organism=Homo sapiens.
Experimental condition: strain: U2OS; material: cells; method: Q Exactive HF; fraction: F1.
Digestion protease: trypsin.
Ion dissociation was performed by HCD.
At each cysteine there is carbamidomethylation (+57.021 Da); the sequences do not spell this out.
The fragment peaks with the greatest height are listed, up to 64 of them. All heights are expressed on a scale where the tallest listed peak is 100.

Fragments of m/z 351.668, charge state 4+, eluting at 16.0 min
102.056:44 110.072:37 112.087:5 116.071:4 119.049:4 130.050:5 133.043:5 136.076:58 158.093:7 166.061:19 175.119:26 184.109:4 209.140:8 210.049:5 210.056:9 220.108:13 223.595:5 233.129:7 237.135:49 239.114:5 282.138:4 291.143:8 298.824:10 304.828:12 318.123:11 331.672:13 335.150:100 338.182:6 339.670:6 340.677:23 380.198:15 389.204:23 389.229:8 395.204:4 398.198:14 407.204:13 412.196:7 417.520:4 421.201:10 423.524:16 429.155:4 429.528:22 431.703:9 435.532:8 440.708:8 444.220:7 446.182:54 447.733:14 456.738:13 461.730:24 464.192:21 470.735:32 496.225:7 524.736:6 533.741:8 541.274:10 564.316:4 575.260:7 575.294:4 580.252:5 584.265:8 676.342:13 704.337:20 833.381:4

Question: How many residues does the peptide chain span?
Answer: It has 11 residues.

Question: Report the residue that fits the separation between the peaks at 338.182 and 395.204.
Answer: Gap 57.022: glycine (G), residue mass 57.021.

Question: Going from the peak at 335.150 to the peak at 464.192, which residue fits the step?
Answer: The spacing of 129.042 matches glutamate (E), whose residue mass is 129.043.

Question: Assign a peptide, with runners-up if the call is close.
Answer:
#1 VHTGERPYECR, 0.99

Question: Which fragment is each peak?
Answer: {"335.15": "y2", "136.08": "imm. Y", "446.18": "y3-H2O", "237.14": "b2", "102.06": "imm. E", "110.07": "imm. H", "470.74": "b8++", "175.12": "y1", "461.73": "b8-H2O++", "389.20": "b7++", "340.68": "b6++", "464.19": "y3", "380.20": "b7-H2O++", "331.67": "b6-H2O++", "318.12": "y2-NH3", "431.70": "y6-H2O++", "440.71": "y6++", "435.53": "y10+++", "209.14": "a2", "584.27": "y9++", "533.74": "y8++", "444.22": "int(TGER)", "575.26": "y9-H2O++", "496.23": "y7-H2O++", "158.09": "y1-NH3", "338.18": "b3", "524.74": "y8-H2O++", "112.09": "imm. R-NH3", "223.60": "y3-H2O++", "239.11": "int(HT)", "133.04": "imm. C(cam)", "395.20": "b4"}

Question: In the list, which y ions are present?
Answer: y1, y2, y3, y6, y8, y9 and y10.

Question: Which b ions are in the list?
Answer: b2, b3, b4, b6, b7 and b8.